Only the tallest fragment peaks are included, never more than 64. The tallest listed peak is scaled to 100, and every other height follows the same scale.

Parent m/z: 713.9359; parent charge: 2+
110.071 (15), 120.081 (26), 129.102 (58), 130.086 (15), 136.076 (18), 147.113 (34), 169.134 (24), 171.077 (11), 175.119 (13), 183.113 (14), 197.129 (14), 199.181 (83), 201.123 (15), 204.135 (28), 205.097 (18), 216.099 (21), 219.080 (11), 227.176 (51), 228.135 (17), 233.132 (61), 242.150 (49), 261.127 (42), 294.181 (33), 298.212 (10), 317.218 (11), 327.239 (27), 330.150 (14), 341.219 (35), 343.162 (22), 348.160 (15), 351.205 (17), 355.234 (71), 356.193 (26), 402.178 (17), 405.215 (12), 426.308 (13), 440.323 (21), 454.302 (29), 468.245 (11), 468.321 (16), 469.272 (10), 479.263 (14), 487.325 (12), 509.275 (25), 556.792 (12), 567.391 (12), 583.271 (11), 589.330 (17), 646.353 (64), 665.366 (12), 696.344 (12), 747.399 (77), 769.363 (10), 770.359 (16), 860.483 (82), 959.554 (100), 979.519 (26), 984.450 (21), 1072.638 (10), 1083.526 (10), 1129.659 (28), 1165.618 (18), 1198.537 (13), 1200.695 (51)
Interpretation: LIAGIVLTGGGSQLK
Probability: 0.99
Mods: none
Molecular formula: C64H115N17O19
Mass error: +1.2 ppm
Backbone bonds with an ion: 9 of 14
Neutral mass: 1425.857 Da
Identified fragments: y10 959.554; a2 199.181; y9 860.483; y8 747.399; b4 355.234; y7 646.353; y1-H2O 129.102; y13 1200.695; b2 227.176; internal QL 242.150; internal AGIV 341.219; y1 147.113; y12 1129.659; a4 327.239; internal SQ 216.099; a5 440.323; y6 589.330; b5 468.321; y1-NH3 130.086; b6 567.391; y11 1072.638; b3 298.212

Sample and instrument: The biological source of the sample is Maribacter sp. MAR_2009_72. Conditions of this sample: strain: MAR_2009_72 (DSM 29384); material: cells; medium: HaHa_100V with 0.3 g/L casamino acids; treatment: galactose; dose: 2 g/L; time: harvest at OD600 0.25. Cleaved with trypsin. Instrument and fragmentation method: Q Exactive HF, HCD.